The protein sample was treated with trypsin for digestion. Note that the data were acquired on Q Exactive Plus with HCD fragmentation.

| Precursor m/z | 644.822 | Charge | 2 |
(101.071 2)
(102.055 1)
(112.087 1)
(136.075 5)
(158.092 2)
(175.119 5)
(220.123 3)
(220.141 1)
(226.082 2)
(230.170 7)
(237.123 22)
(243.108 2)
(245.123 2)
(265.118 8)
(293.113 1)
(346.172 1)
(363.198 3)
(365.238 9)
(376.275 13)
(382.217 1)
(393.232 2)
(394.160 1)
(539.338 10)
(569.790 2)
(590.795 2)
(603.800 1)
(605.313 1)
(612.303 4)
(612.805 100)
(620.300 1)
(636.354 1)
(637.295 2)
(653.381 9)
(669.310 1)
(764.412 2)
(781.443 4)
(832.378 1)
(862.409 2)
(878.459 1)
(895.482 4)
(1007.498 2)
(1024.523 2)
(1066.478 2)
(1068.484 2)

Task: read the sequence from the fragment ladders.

The precursor is at m/z 644.822, its charge is 2+, and its neutral mass is 1287.629 Da.

Here is the y series, read from the C-terminus and starting from water plus a proton (19.018):
y1 376.275: +357.257 = K(+229.16)
y2 539.338: +163.063 = Y
y3 653.381: +114.043 = N
y4 781.443: +128.062 = Q
y5 895.482: +114.039 = N
y6 1024.523: +129.041 = E
From the final y ion to the full peptide (MH+): 264.11 = a gap, perhaps T + Y

b series, read from the N-terminus, starting from a proton (1.007):
b2 265.118: +264.111 = a gap, perhaps T + Y
b3 394.160: +129.042 = E

Reading, N- to C-terminus: <264.111>ENQNYK[TMT6plex] (unresolved stretches are given as masses).

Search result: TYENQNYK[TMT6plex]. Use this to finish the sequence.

The gap of 264.111 is TY, calculated 264.111.
Whole peptide: calculated 1287.630 Da, measured 1287.629.

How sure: high
Peaks accounted for: 376.28 y1, 539.34 y2, 653.38 y3, 781.44 y4, 895.48 y5, 1024.52 y6, 265.12 b2, 394.16 b3, 636.35 y3-NH3, 764.41 y4-NH3, 878.46 y5-NH3, 1007.50 y6-NH3, 237.12 a2, 101.07 Q immonium, 102.06 E immonium, 136.08 Y immonium, 230.17 cleaved tag